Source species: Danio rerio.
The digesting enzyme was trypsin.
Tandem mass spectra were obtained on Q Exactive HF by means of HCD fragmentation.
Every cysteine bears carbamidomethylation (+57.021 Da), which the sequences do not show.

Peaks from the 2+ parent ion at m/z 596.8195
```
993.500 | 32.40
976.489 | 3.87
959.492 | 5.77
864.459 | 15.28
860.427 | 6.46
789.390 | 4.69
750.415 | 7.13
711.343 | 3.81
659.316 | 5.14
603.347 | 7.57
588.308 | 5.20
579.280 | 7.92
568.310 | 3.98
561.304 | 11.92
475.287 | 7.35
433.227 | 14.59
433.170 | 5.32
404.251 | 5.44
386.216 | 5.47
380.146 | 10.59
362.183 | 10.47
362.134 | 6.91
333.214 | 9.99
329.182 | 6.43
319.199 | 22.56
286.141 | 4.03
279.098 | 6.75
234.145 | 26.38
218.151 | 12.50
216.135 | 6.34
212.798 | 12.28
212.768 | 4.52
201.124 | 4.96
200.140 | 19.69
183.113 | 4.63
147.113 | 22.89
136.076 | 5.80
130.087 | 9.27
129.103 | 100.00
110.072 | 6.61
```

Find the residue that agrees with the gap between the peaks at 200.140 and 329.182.
The match is glutamate (E): gap 129.042, residue mass 129.043.

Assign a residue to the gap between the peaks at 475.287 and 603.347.
gap=128.060; residue=glutamine (Q); residue mass=128.059

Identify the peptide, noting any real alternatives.
AKENFQAAVSK
Assignment confidence: confident, 99%
Could also be: n/a

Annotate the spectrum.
{"y1": 147.11, "y2": 234.15, "y3": 333.21, "y4": 404.25, "y5": 475.29, "y6": 603.35, "y7": 750.42, "y8": 864.46, "y9": 993.50, "y10++": 561.30, "b2": 200.14, "b3": 329.18, "b7": 789.39, "b8": 860.43, "b9": 959.49, "y1-H2O": 129.10, "y1-NH3": 130.09, "y2-H2O": 216.14, "b2-NH3": 183.11, "precursor-NH3++": 588.31}

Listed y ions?
y1, y2, y3, y4, y5, y6, y7, y8, y9 and y10.

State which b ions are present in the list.
b2, b3, b7, b8 and b9.

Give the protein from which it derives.
Carnitine O-palmitoyltransferase 2, mitochondrial (cpt2, Q5U3U3), residues 442 to 452.

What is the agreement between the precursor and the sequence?
theoretical_mz=596.8197; error=-0.3 ppm.